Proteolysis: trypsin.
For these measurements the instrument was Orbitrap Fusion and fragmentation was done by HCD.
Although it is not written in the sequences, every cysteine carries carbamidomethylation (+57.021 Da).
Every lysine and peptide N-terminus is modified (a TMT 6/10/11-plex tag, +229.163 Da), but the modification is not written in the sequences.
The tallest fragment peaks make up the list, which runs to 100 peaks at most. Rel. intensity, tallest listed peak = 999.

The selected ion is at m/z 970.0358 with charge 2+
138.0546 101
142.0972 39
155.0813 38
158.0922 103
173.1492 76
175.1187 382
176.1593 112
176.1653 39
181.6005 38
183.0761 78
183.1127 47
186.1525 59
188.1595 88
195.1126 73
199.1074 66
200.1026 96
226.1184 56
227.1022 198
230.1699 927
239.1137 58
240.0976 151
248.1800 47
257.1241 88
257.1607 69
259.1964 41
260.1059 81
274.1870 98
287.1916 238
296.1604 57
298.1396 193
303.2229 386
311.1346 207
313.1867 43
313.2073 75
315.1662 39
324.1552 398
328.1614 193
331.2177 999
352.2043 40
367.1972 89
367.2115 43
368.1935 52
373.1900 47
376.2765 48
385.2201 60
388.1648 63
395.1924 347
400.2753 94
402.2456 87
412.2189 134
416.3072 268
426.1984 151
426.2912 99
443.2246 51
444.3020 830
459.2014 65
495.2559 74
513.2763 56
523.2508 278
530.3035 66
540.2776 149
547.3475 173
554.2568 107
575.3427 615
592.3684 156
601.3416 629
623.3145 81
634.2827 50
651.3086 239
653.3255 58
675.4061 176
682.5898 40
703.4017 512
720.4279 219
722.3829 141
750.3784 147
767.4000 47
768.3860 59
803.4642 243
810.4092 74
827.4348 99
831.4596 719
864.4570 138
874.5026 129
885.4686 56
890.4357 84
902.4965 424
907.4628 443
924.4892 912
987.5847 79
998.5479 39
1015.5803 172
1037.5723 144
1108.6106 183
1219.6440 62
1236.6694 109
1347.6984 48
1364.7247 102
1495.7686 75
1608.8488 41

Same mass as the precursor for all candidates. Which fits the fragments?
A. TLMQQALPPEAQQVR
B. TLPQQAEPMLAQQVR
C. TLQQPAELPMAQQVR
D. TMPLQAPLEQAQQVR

Choose A, TLMQQALPPEAQQVR. The counts of b and y ions that match are 20 for A, 9 for B, 9 for C and 7 for D.

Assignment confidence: 99%
Peak labels: 175.1187 = y1+; 274.1870 = y2+; 402.2456 = y3+; 530.3035 = y4+; 601.3416 = y5+; 827.4348 = y7+; 924.4892 = y8+; 1037.5723 = y9+; 1108.6106 = y10+; 1236.6694 = y11+; 1364.7247 = y12+; 1495.7686 = y13+; 1608.8488 = y14+; 331.2177 = b1+; 444.3020 = b2+; 575.3427 = b3+; 703.4017 = b4+; 831.4596 = b5+; 902.4965 = b6+; 1015.5803 = b7+; 158.0922 = y1-NH3+; 257.1607 = y2-NH3+; 385.2201 = y3-NH3+; 513.2763 = y4-NH3+; 810.4092 = y7-NH3+; 907.4628 = y8-NH3+; 1219.6440 = y11-NH3+; 1347.6984 = y12-NH3+; 426.2912 = b2-H2O+; 885.4686 = b6-NH3+; 998.5479 = b7-NH3+; 303.2229 = a1+; 416.3072 = a2+; 547.3475 = a3+; 675.4061 = a4+; 803.4642 = a5+; 874.5026 = a6+; 987.5847 = a7+; 195.1126 = PP internal; 199.1074 = PE-CO internal; 200.1026 = QA internal; 227.1022 = PE internal; 257.1241 = QQ internal; 260.1059 = MQ internal; 298.1396 = PEA internal; 313.1867 = QAL internal; 324.1552 = PPE internal; 328.1614 = QQA internal; 373.1900 = LMQ internal; 388.1648 = MQQ internal; 395.1924 = PPEA internal; 426.1984 = PEAQ internal; 459.2014 = MQQA internal; 523.2508 = PPEAQ internal; 554.2568 = PEAQQ internal; 651.3086 = PPEAQQ internal; 653.3255 = PEAQQV internal; 230.1699 = cleaved tag